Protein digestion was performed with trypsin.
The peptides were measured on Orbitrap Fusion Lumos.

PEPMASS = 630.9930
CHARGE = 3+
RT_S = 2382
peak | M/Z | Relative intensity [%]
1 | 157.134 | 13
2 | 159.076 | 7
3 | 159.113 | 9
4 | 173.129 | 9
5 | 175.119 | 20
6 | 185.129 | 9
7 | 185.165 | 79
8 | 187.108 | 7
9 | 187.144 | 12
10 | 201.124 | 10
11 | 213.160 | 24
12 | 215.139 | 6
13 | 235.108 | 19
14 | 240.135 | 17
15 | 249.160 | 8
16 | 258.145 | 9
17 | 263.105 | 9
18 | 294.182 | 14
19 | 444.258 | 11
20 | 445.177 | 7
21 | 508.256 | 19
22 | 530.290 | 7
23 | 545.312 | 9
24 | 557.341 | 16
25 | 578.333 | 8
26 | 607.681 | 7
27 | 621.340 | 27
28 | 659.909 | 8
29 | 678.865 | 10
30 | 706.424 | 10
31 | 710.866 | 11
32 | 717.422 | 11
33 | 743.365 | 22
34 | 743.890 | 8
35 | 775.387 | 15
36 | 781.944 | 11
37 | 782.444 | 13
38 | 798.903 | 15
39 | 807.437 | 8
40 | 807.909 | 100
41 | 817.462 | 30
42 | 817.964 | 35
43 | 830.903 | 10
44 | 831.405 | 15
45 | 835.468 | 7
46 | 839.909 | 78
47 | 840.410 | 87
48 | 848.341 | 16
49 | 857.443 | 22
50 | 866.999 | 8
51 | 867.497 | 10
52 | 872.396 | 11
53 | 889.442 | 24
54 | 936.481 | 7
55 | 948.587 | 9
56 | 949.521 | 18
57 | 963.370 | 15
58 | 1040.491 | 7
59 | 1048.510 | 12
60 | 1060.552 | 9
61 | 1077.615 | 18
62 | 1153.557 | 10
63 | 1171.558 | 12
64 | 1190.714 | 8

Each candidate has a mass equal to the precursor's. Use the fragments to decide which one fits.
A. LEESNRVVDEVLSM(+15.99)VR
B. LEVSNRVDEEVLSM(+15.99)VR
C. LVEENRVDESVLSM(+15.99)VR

C, namely LVEENRVDESVLSM(+15.99)VR. Matched b and y ions per candidate: 5 for A, 6 for B and 11 for C.

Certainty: secure
Fragment assignments:
807.909  y14-CH4SO++
840.410  y14++ iso1
185.165  a2
839.909  y14++
621.340  y5
889.442  y15++
213.160  b2
857.443  y15-CH4SO++
175.119  y1
508.256  y4
557.341  y5-CH4SO
775.387  y13++
831.405  y14-H2O++ iso1
1171.558  b10
710.866  y12++
444.258  y4-CH4SO
678.865  y12-CH4SO++
830.903  y14-H2O++
1153.557  b10-H2O
807.437  y7
936.481  y8